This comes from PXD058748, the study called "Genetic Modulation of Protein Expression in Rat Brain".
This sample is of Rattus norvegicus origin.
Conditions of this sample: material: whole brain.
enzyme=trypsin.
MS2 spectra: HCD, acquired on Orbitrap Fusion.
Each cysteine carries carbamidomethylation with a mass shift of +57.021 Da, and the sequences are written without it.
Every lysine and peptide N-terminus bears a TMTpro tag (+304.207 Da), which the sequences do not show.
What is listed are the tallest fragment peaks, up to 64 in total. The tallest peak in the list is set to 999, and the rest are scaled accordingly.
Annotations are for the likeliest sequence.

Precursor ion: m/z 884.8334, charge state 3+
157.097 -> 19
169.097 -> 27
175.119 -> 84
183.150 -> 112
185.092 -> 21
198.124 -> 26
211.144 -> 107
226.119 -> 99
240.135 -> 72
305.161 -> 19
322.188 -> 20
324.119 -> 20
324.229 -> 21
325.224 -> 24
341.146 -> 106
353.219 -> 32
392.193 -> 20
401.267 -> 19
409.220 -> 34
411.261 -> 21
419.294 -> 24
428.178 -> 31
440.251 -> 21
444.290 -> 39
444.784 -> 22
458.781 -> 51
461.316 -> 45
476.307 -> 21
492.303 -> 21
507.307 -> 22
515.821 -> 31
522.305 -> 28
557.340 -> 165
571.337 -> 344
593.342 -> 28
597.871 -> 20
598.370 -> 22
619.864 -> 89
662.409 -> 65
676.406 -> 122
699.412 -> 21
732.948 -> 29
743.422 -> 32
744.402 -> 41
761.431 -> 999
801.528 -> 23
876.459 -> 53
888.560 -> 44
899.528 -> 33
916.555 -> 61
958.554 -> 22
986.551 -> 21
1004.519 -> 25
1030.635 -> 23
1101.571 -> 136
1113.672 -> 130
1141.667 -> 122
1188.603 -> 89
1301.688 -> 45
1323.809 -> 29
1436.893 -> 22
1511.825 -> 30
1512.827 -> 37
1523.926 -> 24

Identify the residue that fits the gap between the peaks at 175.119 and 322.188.
The distance between the peaks is 147.069, which fits the residue mass of phenylalanine (F), 147.068.

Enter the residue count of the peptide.
Residues: 22.

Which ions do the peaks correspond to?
[(175.119, "y1 +R"), (322.188, "y2 +F"), (409.220, "y3 +S"), (522.305, "y4 +L"), (593.342, "y5 +A"), (761.431, "y7 +PA"), (876.459, "y8 +D"), (1004.519, "y9 +Q"), (1101.571, "y10 +P"), (1188.603, "y11 +S"), (1301.688, "y12 +L"), (1511.825, "y14 +PL"), (461.316, "b1 +R"), (916.555, "b6"), (458.781, "b6(2+)"), (507.307, "b7(2+) +P"), (1141.667, "b8 +Q"), (571.337, "b8(2+)"), (619.864, "b9(2+) +P"), (676.406, "b10(2+) +L"), (732.948, "b11(2+) +L"), (305.161, "y2-NH3"), (392.193, "y3-NH3"), (743.422, "y7-H2O"), (744.402, "y7-NH3"), (598.370, "b3-NH3"), (699.412, "b4-NH3"), (899.528, "b6-NH3"), (986.551, "b16-NH3(2+)"), (888.560, "a6"), (1113.672, "a8"), (157.097, "int SP-CO"), (169.097, "int PA"), (183.150, "int PL-CO"), (185.092, "int SP"), (198.124, "int PQ-CO"), (211.144, "int PL"), (226.119, "int PQ"), (240.135, "int PAA"), (324.229, "int PLL"), (341.146, "int PQD"), (353.219, "int PAAL"), (411.261, "int PLLS"), (428.178, "int SPQD"), (440.251, "int PAALS"), (1512.827, "y14 M+1")]

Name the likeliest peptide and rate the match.
RPGTLSPQPLLSPQDPAALSFR
Probability correct: 99%

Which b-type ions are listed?
b1, b6, b7, b8, b9, b10 and b11.

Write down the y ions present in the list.
y1, y2, y3, y4, y5, y7, y8, y9, y10, y11, y12 and y14.

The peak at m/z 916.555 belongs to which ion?
m/z 916.555 is identified as b6, representing the first 6 residues (RPGTLS), charge 1+.